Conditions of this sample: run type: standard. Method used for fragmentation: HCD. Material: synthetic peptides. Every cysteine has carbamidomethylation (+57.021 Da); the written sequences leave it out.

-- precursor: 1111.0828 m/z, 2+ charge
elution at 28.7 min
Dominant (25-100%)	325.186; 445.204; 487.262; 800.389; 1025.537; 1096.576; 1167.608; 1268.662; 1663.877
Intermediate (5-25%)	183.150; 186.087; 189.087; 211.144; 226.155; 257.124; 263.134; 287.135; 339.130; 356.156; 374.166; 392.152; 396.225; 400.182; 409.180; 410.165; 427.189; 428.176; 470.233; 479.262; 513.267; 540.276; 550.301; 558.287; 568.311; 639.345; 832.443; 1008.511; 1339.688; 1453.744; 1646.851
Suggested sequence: STGQALPLNATAAPKPSEPQSR [99%]
Calculated monoisotopic mass: 2220.1499 Da
Precursor error: +0.5 ppm
Explained intensity: 86%
Neutral mass: 2220.151 Da
Ion assignments: {"183.150": "internal LP-CO", "186.087": "internal GQ", "189.087": "b_2", "211.144": "internal LP", "226.155": "internal PK", "257.124": "internal GQA", "287.135": "internal TGQ", "325.186": "internal PLN", "356.156": "b_4-H2O", "374.166": "b_4", "396.225": "internal PLNA", "427.189": "b_5-H2O", "428.176": "b_5-NH3", "445.204": "b_5", "470.233": "y_4-NH3", "487.262": "y_4", "540.276": "b_6-H2O", "558.287": "b_6", "568.311": "internal PLNATA", "800.389": "y_7", "832.443": "y_16++", "1008.511": "y_9-NH3", "1025.537": "y_9", "1096.576": "y_10", "1167.608": "y_11", "1268.662": "y_12", "1339.688": "y_13", "1453.744": "y_14", "1646.851": "y_16-NH3", "1663.877": "y_16"}